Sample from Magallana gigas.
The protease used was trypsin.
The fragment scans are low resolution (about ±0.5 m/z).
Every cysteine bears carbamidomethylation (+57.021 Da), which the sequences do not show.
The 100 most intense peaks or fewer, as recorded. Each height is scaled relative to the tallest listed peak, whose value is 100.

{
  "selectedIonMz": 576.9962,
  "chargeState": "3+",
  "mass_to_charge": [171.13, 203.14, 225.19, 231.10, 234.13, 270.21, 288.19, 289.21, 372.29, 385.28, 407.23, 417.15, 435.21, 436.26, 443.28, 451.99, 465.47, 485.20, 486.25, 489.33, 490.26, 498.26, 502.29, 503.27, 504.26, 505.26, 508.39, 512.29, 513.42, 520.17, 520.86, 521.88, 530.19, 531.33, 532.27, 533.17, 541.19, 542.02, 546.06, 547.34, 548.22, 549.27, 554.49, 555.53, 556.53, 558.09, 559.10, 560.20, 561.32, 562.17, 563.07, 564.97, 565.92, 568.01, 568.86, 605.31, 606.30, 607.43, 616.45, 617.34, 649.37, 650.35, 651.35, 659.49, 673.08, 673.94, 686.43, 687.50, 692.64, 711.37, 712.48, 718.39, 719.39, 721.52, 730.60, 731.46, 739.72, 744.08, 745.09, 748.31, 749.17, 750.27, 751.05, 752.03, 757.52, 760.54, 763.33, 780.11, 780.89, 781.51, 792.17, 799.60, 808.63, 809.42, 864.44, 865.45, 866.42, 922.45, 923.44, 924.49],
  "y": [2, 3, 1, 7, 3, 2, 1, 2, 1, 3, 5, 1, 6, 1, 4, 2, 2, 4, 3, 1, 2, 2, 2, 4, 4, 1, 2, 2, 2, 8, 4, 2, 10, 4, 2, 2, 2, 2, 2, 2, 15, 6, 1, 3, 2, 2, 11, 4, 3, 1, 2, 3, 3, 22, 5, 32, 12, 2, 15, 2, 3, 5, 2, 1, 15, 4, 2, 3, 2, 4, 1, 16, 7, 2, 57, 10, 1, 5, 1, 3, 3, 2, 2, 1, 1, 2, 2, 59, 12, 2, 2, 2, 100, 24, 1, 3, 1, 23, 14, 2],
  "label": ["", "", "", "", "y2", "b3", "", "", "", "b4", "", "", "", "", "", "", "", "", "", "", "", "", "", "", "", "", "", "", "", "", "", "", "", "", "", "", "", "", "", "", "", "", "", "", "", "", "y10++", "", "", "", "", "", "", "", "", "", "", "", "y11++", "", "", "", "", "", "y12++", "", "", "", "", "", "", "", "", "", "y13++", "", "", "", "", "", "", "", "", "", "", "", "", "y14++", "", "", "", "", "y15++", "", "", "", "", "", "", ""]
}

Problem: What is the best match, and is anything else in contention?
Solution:
#1 IGVDLDTLQAVLKESK | secure

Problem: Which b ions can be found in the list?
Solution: b3 and b4.

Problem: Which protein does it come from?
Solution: Protein AAR2 homolog (CGI_10014040, K1Q669), residues 623 to 638 (not unique: other genes encoding it, 3).

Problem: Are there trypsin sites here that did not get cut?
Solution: 1, C-terminal to K13.